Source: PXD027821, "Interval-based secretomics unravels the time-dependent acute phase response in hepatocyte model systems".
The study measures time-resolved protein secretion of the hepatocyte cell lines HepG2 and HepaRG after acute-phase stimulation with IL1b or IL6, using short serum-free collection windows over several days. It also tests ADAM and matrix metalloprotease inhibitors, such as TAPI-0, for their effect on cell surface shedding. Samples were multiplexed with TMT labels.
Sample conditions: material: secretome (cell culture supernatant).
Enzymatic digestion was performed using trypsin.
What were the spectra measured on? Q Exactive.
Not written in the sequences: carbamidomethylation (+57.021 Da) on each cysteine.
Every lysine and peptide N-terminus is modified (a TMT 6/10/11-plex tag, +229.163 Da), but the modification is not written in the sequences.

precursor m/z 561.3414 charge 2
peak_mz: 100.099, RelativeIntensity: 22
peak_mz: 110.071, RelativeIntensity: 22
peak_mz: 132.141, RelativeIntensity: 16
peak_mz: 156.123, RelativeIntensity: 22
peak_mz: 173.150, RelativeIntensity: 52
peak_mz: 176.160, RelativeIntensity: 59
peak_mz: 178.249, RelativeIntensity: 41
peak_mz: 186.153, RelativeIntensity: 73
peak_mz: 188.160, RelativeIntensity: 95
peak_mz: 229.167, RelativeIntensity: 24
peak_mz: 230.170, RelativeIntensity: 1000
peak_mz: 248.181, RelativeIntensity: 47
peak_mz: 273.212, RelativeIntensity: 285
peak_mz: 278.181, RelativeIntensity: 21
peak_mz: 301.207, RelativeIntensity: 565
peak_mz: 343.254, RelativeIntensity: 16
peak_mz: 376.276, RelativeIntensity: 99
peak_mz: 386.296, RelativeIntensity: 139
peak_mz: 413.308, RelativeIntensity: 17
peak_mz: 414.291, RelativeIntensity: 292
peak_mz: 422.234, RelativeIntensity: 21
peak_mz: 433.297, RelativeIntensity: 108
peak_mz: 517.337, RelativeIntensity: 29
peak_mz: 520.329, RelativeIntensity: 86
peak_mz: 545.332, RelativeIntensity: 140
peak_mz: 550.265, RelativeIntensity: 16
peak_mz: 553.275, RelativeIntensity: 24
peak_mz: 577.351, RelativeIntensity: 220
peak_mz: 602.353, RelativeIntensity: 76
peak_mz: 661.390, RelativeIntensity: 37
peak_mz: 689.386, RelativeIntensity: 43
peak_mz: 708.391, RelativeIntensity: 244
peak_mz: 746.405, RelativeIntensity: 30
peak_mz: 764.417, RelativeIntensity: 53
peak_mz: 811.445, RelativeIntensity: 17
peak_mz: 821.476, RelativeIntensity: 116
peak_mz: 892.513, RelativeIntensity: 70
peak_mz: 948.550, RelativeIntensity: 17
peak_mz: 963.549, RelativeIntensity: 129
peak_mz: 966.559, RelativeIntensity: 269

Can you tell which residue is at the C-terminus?
The residue is lysine (K).

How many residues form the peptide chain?
Peptide length = 7 residues.

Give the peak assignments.
230.170 [cleaved tag], 301.207 [b1], 414.291 [b2], 273.212 [a1], 708.391 [y5], 577.351 [y4], 545.332 [b3], 386.296 [a2], 821.476 [y6], 433.297 [y2], 376.276 [y1], 520.329 [y3], 602.353 [b4], 689.386 [b5], 661.390 [a5], 746.405 [b6], 517.337 [a3]

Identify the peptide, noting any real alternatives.
1. AIMGSGK, probability 0.99

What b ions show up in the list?
b1, b2, b3, b4, b5 and b6.